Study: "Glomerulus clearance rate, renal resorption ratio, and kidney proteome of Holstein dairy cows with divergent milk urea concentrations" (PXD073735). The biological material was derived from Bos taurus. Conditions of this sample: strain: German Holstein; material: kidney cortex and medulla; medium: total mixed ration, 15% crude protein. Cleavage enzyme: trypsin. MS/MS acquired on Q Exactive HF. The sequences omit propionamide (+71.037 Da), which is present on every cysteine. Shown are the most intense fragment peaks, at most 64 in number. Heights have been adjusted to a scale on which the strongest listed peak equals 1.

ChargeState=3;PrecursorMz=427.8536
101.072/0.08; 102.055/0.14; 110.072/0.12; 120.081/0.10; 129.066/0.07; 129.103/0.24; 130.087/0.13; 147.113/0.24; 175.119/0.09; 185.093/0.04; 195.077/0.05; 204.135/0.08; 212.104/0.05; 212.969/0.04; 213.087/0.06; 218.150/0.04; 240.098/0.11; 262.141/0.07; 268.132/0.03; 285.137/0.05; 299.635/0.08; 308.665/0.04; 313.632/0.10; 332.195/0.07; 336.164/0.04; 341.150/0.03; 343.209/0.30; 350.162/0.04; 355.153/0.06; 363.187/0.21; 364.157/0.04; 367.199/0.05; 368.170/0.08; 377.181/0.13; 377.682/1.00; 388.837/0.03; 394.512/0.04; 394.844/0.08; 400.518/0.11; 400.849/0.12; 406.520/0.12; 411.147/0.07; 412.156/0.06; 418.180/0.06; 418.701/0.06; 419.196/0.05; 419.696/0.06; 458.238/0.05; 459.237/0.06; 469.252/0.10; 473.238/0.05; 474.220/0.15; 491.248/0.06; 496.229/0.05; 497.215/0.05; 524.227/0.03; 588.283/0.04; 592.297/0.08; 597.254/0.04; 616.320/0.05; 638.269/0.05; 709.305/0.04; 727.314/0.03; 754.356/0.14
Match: M(ox)FHEETQTDK
Match probability: 0.99
Also possible: none
Modifications: oxidation on M1
Theoretical neutral mass: 1280.5343 Da
Precursor mass error: +3.6 ppm
Backbone bonds with an ion: 5 of 9
From protein: C-1-tetrahydrofolate synthase, cytoplasmic (MTHFD1, A4FUD0)
Neutral mass: 1280.539 Da
Labelled peaks:
- y1, 147.113
- y2, 262.141
- y3, 363.187
- y4, 491.248
- y5, 592.297
- y1-H2O, 129.103
- y1-NH3, 130.087
- y4-H2O, 473.238
- y4-NH3, 474.220
- b4-CH4SO, 497.215
- precursor-CH4SO 3+, 406.520
- imm Q, 101.072
- imm E, 102.055
- imm H, 110.072
- imm F, 120.081